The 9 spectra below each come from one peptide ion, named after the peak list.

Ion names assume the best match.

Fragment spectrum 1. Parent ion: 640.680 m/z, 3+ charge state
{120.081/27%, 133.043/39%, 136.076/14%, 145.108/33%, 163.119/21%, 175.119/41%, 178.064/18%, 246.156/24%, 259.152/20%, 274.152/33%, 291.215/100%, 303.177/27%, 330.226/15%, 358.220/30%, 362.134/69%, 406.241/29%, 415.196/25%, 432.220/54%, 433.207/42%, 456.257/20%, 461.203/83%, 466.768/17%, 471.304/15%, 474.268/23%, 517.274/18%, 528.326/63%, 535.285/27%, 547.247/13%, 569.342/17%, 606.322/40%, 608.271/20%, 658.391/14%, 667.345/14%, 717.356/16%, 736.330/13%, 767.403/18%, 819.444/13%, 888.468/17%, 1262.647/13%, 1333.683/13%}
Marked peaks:
m/z 175.119: y1+
m/z 246.156: y2+
m/z 303.177: y3+
m/z 432.220: y4+
m/z 547.247: y5+
m/z 819.444: y6+
m/z 466.768: y7++
m/z 1262.647: y10+
m/z 1333.683: y11+
m/z 667.345: y11++
m/z 767.403: y13++
m/z 274.152: b1+
m/z 474.268: b3+
m/z 658.391: b5+
m/z 415.196: y4-NH3+
m/z 456.257: b3-H2O+
m/z 569.342: b4-H2O+
m/z 517.274: int(K[iTRAQ4plex]DE)
m/z 145.108: intact tag
Possible sequences:
- [iTRAQ4plex]-ELSLASNELK[iTRAQ4plex]DEGAR | 99%
Mods: an iTRAQ 4-plex tag on the N-terminus and an iTRAQ 4-plex tag on K10
Chemical formula: C75[13C]6H138N22[15N]2O29
Protein's organism: Mus musculus

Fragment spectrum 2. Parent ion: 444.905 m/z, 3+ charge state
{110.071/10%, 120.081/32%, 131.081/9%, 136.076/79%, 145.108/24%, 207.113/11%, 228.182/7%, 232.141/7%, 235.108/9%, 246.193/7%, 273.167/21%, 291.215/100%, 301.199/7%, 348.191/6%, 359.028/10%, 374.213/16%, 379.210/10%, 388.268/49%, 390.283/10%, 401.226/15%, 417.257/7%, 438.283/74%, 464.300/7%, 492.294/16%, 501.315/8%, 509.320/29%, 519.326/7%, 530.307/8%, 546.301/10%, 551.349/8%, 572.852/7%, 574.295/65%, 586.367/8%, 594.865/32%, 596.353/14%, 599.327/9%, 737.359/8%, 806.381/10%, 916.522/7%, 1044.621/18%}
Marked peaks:
m/z 291.215: y1+
m/z 438.283: y2+
m/z 509.320: y3+
m/z 596.353: y4+
m/z 273.167: b1+
m/z 374.213: b2+
m/z 574.295: b4+
m/z 737.359: b5+
m/z 492.294: y3-NH3+
m/z 806.381: b6-H2O+
m/z 417.257: a3+
m/z 546.301: a4+
m/z 120.081: F immonium
m/z 136.076: Y immonium
m/z 145.108: intact tag
Possible sequences:
- [iTRAQ4plex]-QTAEYSAFK[iTRAQ4plex] | 99%
Mods: an iTRAQ 4-plex tag on the N-terminus and an iTRAQ 4-plex tag on K9
Chemical formula: C55[13C]6H93N13[15N]2O18
Protein's organism: Mus musculus

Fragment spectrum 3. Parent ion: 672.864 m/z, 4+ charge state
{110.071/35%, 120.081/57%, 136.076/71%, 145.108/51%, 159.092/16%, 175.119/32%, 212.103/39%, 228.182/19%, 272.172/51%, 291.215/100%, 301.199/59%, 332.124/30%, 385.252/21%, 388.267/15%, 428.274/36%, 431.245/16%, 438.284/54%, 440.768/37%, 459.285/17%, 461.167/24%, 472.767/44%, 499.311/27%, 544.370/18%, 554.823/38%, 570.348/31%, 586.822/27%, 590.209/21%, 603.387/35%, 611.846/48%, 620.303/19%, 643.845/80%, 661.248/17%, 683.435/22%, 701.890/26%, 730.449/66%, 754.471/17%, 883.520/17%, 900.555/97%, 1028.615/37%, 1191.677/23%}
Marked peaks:
m/z 175.119: y1+
m/z 272.172: y2+
m/z 544.370: y3+
m/z 730.449: y4+
m/z 900.555: y6+
m/z 1028.615: y7+
m/z 1191.677: y8+
m/z 701.890: y10++
m/z 603.387: b2+
m/z 472.767: b5++
m/z 586.822: b7++
m/z 643.845: b8++
m/z 883.520: y6-NH3+
m/z 212.103: int(NP)
m/z 459.285: int(WK[iTRAQ4plex])
m/z 136.076: Y immonium
m/z 159.092: W immonium
m/z 145.108: intact tag
Possible sequences:
- [iTRAQ4plex]-WK[iTRAQ4plex]PPM[Oxidation]IDNPNYQGIWK[iTRAQ4plex]PR | 99%
Mods: an iTRAQ 4-plex tag on the N-terminus, an iTRAQ 4-plex tag on K2, oxidation on M5 and an iTRAQ 4-plex tag on K16
Chemical formula: C117[13C]9H190N31[15N]3O29S
Protein's organism: Mus musculus

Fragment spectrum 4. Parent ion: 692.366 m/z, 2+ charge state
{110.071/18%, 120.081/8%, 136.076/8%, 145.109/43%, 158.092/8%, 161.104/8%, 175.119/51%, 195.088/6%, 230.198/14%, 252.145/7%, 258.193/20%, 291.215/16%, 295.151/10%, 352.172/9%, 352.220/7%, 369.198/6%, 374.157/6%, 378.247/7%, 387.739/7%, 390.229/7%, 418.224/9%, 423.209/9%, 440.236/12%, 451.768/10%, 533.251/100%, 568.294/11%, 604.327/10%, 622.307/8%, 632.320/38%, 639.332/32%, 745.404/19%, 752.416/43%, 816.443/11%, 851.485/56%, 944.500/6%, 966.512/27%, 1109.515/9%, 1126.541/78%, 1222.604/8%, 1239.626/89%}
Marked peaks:
m/z 175.119: y1+
m/z 369.198: y3+
m/z 440.236: y4+
m/z 568.294: y5+
m/z 639.332: y6+
m/z 752.416: y7+
m/z 851.485: y8+
m/z 966.512: y9+
m/z 1126.541: y10+
m/z 258.193: b1+
m/z 418.224: b2+
m/z 533.251: b3+
m/z 632.320: b4+
m/z 745.404: b5+
m/z 816.443: b6+
m/z 944.500: b7+
m/z 158.092: y1-NH3+
m/z 295.151: y2-NH3+
m/z 352.172: y3-NH3+
m/z 423.209: y4-NH3+
m/z 622.307: y6-NH3+
m/z 1109.515: y10-NH3+
m/z 230.198: a1+
m/z 390.229: a2+
m/z 604.327: a4+
m/z 195.088: int(GH)
m/z 110.071: H immonium
m/z 145.109: intact tag
Possible sequences:
- [iTRAQ4plex]-LC[Carbamidomethyl]DVLAQAGHR | 99%
Mods: an iTRAQ 4-plex tag on the N-terminus and carbamidomethylation on C2
Chemical formula: C55[13C]3H98N19[15N]O17S
Protein's organism: Mus musculus

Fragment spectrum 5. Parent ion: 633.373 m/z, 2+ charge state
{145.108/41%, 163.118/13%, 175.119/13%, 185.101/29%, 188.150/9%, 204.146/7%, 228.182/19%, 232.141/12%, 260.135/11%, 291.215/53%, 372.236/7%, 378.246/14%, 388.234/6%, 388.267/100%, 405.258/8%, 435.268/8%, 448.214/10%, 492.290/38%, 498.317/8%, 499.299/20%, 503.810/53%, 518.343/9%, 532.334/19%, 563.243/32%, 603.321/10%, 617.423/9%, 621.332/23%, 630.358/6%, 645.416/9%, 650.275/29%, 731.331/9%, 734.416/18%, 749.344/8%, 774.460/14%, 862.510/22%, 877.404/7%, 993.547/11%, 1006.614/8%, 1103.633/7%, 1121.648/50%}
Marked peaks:
m/z 291.215: y1+
m/z 378.246: y2+
m/z 435.268: y3+
m/z 492.290: y4+
m/z 621.332: y5+
m/z 734.416: y6+
m/z 1006.614: y7+
m/z 503.810: y7++
m/z 260.135: b1+
m/z 532.334: b2+
m/z 645.416: b3+
m/z 774.460: b4+
m/z 603.321: y5-H2O+
m/z 232.141: a1+
m/z 617.423: a3+
m/z 145.108: intact tag
Possible sequences:
- [iTRAQ4plex]-DK[iTRAQ4plex]LEGGSK[iTRAQ4plex] | 99%
Mods: an iTRAQ 4-plex tag on the N-terminus, an iTRAQ 4-plex tag on K2 and an iTRAQ 4-plex tag on K8
Chemical formula: C46[13C]9H96N13[15N]3O17
Protein's organism: Mus musculus

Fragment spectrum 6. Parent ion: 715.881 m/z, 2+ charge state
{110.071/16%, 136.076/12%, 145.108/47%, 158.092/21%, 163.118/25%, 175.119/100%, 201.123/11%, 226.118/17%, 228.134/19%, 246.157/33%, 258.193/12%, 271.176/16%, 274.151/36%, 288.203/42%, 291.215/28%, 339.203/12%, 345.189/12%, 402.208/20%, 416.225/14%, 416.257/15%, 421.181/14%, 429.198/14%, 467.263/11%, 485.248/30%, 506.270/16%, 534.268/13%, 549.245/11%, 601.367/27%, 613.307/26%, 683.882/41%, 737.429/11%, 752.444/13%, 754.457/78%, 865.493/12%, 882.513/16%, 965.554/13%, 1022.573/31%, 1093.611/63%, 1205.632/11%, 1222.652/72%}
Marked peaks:
m/z 175.119: y1+
m/z 288.203: y2+
m/z 416.257: y3+
m/z 754.457: y6+
m/z 882.513: y7+
m/z 274.151: b1+
m/z 345.189: b2+
m/z 402.208: b3+
m/z 549.245: b4+
m/z 158.092: y1-NH3+
m/z 271.176: y2-NH3+
m/z 737.429: y6-NH3+
m/z 865.493: y7-NH3+
m/z 965.554: y8-CH4SO+
m/z 1022.573: y9-CH4SO+
m/z 1093.611: y10-CH4SO+
m/z 485.248: b4-CH4SO+
m/z 613.307: b5-CH4SO+
m/z 246.157: a1+
m/z 683.882: precursor-CH4SO++
m/z 226.118: int(QP)
m/z 339.203: int(PQL)
m/z 467.263: int(QPQL)
m/z 145.108: intact tag
Possible sequences:
- [iTRAQ4plex]-EAGM[Oxidation]QPQLQIR | 99%
Mods: an iTRAQ 4-plex tag on the N-terminus and oxidation on M4
Chemical formula: C57[13C]3H103N18[15N]O19S
Protein's organism: Mus musculus

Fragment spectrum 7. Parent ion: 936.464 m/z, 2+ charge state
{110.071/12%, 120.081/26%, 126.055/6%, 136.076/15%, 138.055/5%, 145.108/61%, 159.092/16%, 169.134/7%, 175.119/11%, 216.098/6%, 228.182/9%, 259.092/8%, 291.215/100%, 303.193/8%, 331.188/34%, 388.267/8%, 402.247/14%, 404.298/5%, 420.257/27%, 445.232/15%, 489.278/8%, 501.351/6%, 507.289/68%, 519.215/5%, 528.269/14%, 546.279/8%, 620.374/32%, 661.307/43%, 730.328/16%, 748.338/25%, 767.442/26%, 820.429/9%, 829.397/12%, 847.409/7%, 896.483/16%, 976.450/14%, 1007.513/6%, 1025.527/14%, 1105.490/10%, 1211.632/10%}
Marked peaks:
m/z 291.215: y1+
m/z 420.257: y2+
m/z 507.289: y3+
m/z 620.374: y4+
m/z 767.442: y5+
m/z 896.483: y6+
m/z 1025.527: y7+
m/z 1211.632: y9+
m/z 331.188: b1+
m/z 445.232: b2+
m/z 546.279: b3+
m/z 661.307: b4+
m/z 748.338: b5+
m/z 847.409: b6+
m/z 976.450: b7+
m/z 1105.490: b8+
m/z 402.247: y2-H2O+
m/z 489.278: y3-H2O+
m/z 1007.513: y7-H2O+
m/z 528.269: b3-H2O+
m/z 730.328: b5-H2O+
m/z 829.397: b6-H2O+
m/z 303.193: a1+
m/z 216.098: int(NT)
m/z 259.092: int(EE)
m/z 120.081: F immonium
m/z 159.092: W immonium
m/z 145.108: intact tag
Possible sequences:
- [iTRAQ4plex]-WNTDSVEEFLSEK[iTRAQ4plex] | 99%
Mods: an iTRAQ 4-plex tag on the N-terminus and an iTRAQ 4-plex tag on K13
Chemical formula: C78[13C]6H126N18[15N]2O28
Protein's organism: Mus musculus

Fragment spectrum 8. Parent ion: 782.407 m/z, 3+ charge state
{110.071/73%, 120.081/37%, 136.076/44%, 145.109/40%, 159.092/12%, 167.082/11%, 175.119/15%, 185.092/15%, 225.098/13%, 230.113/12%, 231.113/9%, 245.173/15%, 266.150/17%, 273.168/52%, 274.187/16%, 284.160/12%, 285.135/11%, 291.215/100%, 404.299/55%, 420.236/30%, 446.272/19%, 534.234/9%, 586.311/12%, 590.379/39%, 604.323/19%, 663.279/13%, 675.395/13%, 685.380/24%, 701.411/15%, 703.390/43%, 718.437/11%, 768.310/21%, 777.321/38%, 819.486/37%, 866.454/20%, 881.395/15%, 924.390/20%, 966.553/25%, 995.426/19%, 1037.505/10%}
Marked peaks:
m/z 291.215: y1+
m/z 404.299: y2+
m/z 590.379: y3+
m/z 718.437: y4+
m/z 819.486: y5+
m/z 966.553: y6+
m/z 273.168: b1+
m/z 420.236: b2+
m/z 604.323: b4+
m/z 703.390: b5+
m/z 866.454: b6+
m/z 274.187: y1-NH3+
m/z 701.411: y4-NH3+
m/z 586.311: b4-H2O+
m/z 685.380: b5-H2O+
m/z 1037.505: b8-NH3+
m/z 245.173: a1+
m/z 675.395: a5+
m/z 167.082: int(PS-H2O)
m/z 185.092: int(PS)
m/z 225.098: int(SH)
m/z 230.113: int(TQ)
m/z 266.150: int(PSV-H2O)
m/z 284.160: int(PSV)
m/z 285.135: int(HF)
m/z 110.071: H immonium
m/z 120.081: F immonium
m/z 136.076: Y immonium
m/z 159.092: W immonium
m/z 145.109: intact tag
Possible sequences:
- [iTRAQ4plex]-QFPSVYTSTSHFTQWIK[iTRAQ4plex] | 99%
Mods: an iTRAQ 4-plex tag on the N-terminus and an iTRAQ 4-plex tag on K17
Chemical formula: C105[13C]6H161N25[15N]2O29
Protein's organism: Mus musculus

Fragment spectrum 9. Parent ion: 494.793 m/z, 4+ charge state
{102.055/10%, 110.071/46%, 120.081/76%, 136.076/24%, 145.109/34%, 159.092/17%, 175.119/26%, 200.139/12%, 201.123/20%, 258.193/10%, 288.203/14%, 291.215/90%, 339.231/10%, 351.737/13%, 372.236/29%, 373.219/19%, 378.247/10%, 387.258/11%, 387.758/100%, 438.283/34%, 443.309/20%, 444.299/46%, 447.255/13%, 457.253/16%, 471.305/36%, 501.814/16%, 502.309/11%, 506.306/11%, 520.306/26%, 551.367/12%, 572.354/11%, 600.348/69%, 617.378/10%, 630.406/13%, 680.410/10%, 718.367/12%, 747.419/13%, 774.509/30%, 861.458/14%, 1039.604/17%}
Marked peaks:
m/z 291.215: y1+
m/z 339.231: y3++
m/z 774.509: y4+
m/z 387.758: y4++
m/z 444.299: y5++
m/z 501.814: y6++
m/z 258.193: b1+
m/z 372.236: b3+
m/z 471.305: b4+
m/z 600.348: b5+
m/z 747.419: b6+
m/z 861.458: b7+
m/z 443.309: a4+
m/z 572.354: a5+
m/z 102.055: E immonium
m/z 120.081: F immonium
m/z 145.109: intact tag
Possible sequences:
- [iTRAQ4plex]-LGGVEFNIDLPNK[iTRAQ4plex]K[iTRAQ4plex] | 99%
Mods: an iTRAQ 4-plex tag on the N-terminus, an iTRAQ 4-plex tag on K13 and an iTRAQ 4-plex tag on K14
Chemical formula: C82[13C]9H150N21[15N]3O24
Protein's organism: Mus musculus

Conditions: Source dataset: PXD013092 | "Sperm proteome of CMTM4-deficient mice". Sampled organism(s): Mus musculus. The sample: material: sperm; itraq mix: Cmtm4 knockout and wild type. Protease used: trypsin. Data acquired on Q Exactive.